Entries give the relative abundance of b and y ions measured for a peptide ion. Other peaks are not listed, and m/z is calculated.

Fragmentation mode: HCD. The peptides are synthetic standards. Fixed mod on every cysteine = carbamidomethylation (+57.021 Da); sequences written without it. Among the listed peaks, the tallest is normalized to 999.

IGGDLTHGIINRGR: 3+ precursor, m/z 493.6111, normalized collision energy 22
171.113 73 b2
175.119 13 y1
228.134 13 b3
343.161 29 b4
393.241 23 y7++
456.245 133 b5
461.770 84 y8++
489.274 18 b10++
512.294 106 y9++
568.836 77 y10++
626.349 28 y11++
652.857 10 b13++
654.860 283 y12++
683.371 999 y13++
694.352 12 b7

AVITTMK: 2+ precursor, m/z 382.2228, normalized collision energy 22
147.113 115 y1
171.113 240 b2
278.153 30 y2
284.197 14 b3
297.170 69 y5++
346.704 25 y6++
379.201 65 y3
480.249 209 y4
593.333 999 y5
692.401 51 y6

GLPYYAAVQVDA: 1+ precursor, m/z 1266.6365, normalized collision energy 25
594.292 198 b5
665.329 776 b6
673.352 84 y7
736.366 628 b7
835.435 999 b8
963.493 581 b9
1062.562 689 b10
1096.531 402 y10
1177.589 114 b11

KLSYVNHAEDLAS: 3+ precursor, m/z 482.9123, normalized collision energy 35
106.050 876 y1
177.087 127 y2
242.186 100 b2
329.218 22 b3
405.198 9 y4
421.730 164 b7++
457.248 127 b8++
492.282 19 b4
521.769 128 b9++
579.283 999 b10++
591.350 22 b5
635.825 80 b11++
671.344 22 b12++
705.393 34 b6
842.452 24 b7
913.489 13 b8
1157.559 29 b10

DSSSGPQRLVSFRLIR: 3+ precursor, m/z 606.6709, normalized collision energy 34
175.119 999 y1
203.066 469 b2
279.198 34 y4++
288.203 63 y2
290.098 44 b3
352.732 96 y5++
377.130 26 b4
396.248 98 y6++
401.287 132 y3
408.186 63 b8++
434.152 19 b5
445.782 68 y7++
464.728 36 b9++
502.324 146 y8++
514.262 16 b10++
692.930 43 y11++
709.363 144 b13++
721.441 102 y12++
764.957 137 y13++
765.905 100 b14++
791.489 66 y6
808.473 262 y14++
815.364 26 b8
822.447 170 b15++
928.448 20 b9

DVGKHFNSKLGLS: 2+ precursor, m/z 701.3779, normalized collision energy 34
106.050 335 y1
110.071 827 immonium H
215.103 564 b2
219.134 554 y2
272.124 222 b3
276.155 126 y3
389.239 238 y4
400.219 378 b4
501.772 648 y9++
507.262 437 b9++
517.334 164 y5
537.278 257 b5
563.804 849 b10++
565.819 196 y10++
592.315 760 b11++
594.330 525 y11++
604.366 188 y6
643.864 374 y12++
648.857 999 b12++
684.346 869 b6
718.409 303 y7
798.389 254 b7
865.478 425 y8
1002.537 706 y9
1013.516 259 b9